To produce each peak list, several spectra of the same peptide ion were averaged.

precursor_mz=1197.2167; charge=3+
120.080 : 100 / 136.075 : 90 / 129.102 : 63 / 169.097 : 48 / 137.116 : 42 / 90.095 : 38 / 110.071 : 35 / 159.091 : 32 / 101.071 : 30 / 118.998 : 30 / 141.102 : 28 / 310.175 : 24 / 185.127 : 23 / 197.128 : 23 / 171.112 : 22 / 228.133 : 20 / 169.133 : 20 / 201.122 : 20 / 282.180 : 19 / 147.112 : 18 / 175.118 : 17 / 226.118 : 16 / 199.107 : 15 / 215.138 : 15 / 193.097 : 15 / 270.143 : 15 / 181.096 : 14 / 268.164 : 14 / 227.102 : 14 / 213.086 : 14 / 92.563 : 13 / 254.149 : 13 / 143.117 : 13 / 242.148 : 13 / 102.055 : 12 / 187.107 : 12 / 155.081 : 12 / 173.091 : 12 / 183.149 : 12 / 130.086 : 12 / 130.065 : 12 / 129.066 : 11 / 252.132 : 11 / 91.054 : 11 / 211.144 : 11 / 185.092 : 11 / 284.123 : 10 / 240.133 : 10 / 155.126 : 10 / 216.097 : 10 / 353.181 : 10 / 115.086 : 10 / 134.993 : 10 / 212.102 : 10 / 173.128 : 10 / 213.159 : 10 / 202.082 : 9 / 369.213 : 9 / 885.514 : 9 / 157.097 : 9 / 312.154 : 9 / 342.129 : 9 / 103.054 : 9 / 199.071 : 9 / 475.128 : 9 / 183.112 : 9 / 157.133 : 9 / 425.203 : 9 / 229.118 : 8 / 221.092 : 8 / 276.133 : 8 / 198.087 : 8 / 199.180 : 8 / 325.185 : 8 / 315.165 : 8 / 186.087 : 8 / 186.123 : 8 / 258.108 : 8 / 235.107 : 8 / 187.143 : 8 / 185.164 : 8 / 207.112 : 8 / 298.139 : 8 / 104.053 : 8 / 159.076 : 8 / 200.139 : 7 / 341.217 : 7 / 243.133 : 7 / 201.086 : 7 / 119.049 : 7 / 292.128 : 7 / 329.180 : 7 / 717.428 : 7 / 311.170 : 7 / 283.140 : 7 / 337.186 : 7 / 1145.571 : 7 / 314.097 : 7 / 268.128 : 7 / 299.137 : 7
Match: GYDDEDILKYVDVGATYYFNKNMSTYVDYK
Confidence in the match: 0.60
Peaks accounted for:
- y(1) +K, 147.112
- y(2) +Y, 310.175
- y(3) +D, 425.203
- b(2) +GY, 221.092
- y(1)-H2O, 129.102
- y(1)-NH3, 130.086
- a(2), 193.097
- immonium E, 102.055
- immonium M, 104.053
- immonium F, 120.080
- immonium Y, 136.075

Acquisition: The sample was taken from Escherichia coli. Precursors were fragmented using HCD.